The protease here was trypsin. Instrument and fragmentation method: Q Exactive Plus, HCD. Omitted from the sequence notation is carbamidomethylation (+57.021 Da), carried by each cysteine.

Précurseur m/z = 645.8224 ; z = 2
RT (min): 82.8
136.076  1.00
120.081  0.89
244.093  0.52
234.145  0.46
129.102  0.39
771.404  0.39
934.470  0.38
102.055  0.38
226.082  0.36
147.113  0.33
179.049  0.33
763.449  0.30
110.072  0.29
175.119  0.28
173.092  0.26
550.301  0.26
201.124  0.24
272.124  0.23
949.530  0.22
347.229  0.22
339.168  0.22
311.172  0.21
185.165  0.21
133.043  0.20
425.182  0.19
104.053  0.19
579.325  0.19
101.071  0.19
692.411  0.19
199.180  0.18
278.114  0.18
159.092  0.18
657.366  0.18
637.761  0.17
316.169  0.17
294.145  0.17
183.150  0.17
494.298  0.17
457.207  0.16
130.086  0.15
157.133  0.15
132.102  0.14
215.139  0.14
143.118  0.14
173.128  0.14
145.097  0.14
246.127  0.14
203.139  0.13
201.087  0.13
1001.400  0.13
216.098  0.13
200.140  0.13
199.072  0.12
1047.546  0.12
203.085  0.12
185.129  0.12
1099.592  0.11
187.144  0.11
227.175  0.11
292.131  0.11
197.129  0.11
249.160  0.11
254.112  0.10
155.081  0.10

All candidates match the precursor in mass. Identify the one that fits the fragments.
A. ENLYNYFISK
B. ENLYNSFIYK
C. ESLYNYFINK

The answer is ENLYNYFISK, option A. Counting the matched b and y ions gives 9 for A, 6 for B and 1 for C.

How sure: 0.99
Matched peaks: {"y1": 147.113, "y2": 234.145, "y3": 347.229, "y4": 494.298, "y5": 657.366, "y6": 771.404, "y7": 934.470, "y8": 1047.546, "b2": 244.093, "y1-18": 129.102, "y1-17": 130.086, "b2-18": 226.082, "b3-18": 339.168, "a1": 102.055, "a2": 216.098, "internal-IS-28": 173.128, "internal-IS": 201.124, "internal-YN": 278.114, "internal-NYF": 425.182, "imm. F": 120.081, "imm. Y": 136.076}